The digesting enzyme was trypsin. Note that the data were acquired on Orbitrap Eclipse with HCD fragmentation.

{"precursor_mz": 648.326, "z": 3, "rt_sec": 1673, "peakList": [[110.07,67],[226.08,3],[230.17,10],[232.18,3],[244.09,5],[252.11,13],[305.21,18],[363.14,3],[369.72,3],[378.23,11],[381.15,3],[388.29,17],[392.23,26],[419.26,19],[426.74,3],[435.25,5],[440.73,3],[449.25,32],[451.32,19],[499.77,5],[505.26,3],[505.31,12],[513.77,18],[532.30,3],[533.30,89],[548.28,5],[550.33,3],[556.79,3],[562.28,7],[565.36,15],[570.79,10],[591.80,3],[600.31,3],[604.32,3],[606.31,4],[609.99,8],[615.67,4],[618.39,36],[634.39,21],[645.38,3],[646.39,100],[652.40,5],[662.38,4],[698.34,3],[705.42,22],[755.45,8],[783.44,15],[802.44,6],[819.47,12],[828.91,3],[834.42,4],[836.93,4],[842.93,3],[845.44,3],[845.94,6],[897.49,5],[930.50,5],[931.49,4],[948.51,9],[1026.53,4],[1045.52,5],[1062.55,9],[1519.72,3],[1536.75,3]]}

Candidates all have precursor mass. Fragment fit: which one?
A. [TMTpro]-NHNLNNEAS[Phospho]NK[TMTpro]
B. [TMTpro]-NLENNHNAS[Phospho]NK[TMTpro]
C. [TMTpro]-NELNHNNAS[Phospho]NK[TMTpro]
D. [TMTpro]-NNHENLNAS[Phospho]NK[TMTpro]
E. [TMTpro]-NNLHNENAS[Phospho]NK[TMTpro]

The answer is [TMTpro]-NNLHNENAS[Phospho]NK[TMTpro], option E. b and y ions with a match: 9 for A, 7 for B, 8 for C, 8 for D and 13 for E.

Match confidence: secure, 99%
Fragment assignments: 451.32 = y1 | 565.36 = y2 | 419.26 = b1 | 533.30 = b2 | 646.39 = b3 | 783.44 = b4 | 392.23 = b4++ | 897.49 = b5 | 449.25 = b5++ | 1026.53 = b6 | 513.77 = b6++ | 570.79 = b7++ | 606.31 = b8++ | 634.39 = y3-H3PO4 | 705.42 = y4-H3PO4 | 819.47 = y5-H3PO4 | 948.51 = y6-H3PO4 | 1062.55 = y7-H3PO4 | 600.31 = y8-H3PO4++ | 440.73 = b5-NH3++ | 505.26 = b6-NH3++ | 562.28 = b7-NH3++ | 505.31 = a2 | 618.39 = a3 | 755.45 = a4 | 615.67 = precursor-H3PO4+++ | 226.08 = int(NE-H2O) | 244.09 = int(NE) | 252.11 = int(HN) | 363.14 = int(HNE-H2O) | 381.15 = int(HNE) | 110.07 = imm. H | 305.21 = whole tag